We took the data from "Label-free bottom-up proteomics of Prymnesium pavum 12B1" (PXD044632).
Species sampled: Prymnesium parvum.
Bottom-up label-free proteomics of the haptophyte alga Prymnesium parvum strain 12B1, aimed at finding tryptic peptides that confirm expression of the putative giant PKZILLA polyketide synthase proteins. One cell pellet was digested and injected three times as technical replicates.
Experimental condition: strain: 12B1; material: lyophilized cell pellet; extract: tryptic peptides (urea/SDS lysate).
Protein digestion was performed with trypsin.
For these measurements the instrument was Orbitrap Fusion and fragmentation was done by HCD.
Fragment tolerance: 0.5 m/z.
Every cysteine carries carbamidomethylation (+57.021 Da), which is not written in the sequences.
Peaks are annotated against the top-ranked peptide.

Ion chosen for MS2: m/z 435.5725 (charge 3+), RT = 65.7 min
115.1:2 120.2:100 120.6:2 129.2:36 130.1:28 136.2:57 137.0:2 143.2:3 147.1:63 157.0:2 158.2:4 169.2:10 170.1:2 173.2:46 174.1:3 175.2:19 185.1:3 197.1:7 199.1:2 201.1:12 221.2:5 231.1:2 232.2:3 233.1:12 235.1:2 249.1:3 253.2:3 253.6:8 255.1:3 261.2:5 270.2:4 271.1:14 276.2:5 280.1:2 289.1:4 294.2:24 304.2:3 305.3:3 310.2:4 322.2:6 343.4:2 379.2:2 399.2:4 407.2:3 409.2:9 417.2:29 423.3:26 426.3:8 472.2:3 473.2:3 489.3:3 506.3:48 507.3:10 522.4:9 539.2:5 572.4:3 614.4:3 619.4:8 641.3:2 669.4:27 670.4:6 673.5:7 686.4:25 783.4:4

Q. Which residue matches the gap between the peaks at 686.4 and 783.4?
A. The residue mass of proline (P) is 97.1, which matches the gap of 97.0.

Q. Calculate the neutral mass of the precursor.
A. It comes to 1303.696 Da, via (m/z − 1.00728) × 3.

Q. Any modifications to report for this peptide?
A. None.

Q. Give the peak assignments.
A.
175.2  y1+
322.2  y2+
423.3  y3+
522.4  y4+
619.4  y5+
310.2  y5++
261.2  b2+
417.2  b3+
686.4  b6+
783.4  b7+
158.2  y1-NH3+
304.2  y2-H2O+
233.1  a2+
120.2  imm(F)

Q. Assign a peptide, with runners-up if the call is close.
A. FIRPGDPVTFR (secure, 99%)

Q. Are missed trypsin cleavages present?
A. Zero.